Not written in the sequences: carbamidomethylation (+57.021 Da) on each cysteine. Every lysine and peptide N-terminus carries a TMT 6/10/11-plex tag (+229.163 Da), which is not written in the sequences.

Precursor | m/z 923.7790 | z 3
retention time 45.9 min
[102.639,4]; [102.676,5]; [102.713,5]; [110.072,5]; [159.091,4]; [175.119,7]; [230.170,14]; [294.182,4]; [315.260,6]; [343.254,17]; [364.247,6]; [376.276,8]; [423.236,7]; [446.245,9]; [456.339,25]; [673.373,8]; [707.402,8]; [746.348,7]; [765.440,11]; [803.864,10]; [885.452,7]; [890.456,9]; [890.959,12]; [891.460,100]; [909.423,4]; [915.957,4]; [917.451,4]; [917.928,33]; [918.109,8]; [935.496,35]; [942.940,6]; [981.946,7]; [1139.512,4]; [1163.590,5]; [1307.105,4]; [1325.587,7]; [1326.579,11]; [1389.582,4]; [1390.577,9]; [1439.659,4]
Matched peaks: 175.119: y1; 935.496: y8; 942.940: y17(2+); 446.245: b2; 673.373: b4; 885.452: b6; 918.109: p-NH3(3+); 230.170: tag ion
Proposed sequence: TDLNPDNLQGGDDLDPNYVLSSR plus a sodium ion in place of a proton (+21.982 Da), site not determined
Confidence in the match: 40%
Next best: none of these (60%)
Precursor neutral mass: 2768.315 Da

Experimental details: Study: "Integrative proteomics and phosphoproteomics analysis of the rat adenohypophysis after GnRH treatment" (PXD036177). Organism of origin: Rattus norvegicus. Sample conditions: material: adenohypophysis; multiplexed conditions: negative control and GnRH (gonadorelin) treated. Enzymatic digestion was performed using trypsin. The fragmentation method was HCD, and the measurements were made on Q Exactive HF.